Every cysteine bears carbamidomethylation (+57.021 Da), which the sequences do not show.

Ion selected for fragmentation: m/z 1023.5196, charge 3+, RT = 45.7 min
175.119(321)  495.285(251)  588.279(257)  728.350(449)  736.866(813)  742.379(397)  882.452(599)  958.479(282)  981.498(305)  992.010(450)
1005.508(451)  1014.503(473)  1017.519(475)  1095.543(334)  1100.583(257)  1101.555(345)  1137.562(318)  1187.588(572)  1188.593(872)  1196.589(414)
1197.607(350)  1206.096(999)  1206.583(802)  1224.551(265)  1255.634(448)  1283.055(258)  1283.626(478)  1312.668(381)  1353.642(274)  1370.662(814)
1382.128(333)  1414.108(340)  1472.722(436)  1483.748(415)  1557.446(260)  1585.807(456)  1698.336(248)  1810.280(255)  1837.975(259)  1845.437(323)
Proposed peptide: LANFLVHSSNNFGAILSSTNVGSNTYGKR
ID confidence: 0.90
Formula: C134H210N40O43
Calculated mass: 3067.5475 Da
Share of listed intensity explained: 53%
Bonds covered: 13 of 28
Order taken from the database: L1-L5, S8-N11, F12-A14, G22-K28
Labelled peaks:
y_1	175.119
b_14-NH3(2+)	728.350
b_14(2+)	736.866
y_14(2+)	742.379
y_8	882.452
y_9	981.498
parent-H2O(3+)	1017.519
y_10	1095.543
y_22(2+)	1137.562
y_11	1196.589
b_11	1197.607
y_23(2+)	1206.096
y_24(2+)	1255.634
y_12	1283.626
y_13-NH3	1353.642
y_13	1370.662
b_14	1472.722
y_14	1483.748
b_15	1585.807

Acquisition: MS2 fragmentation method: HCD. Material: synthetic peptides.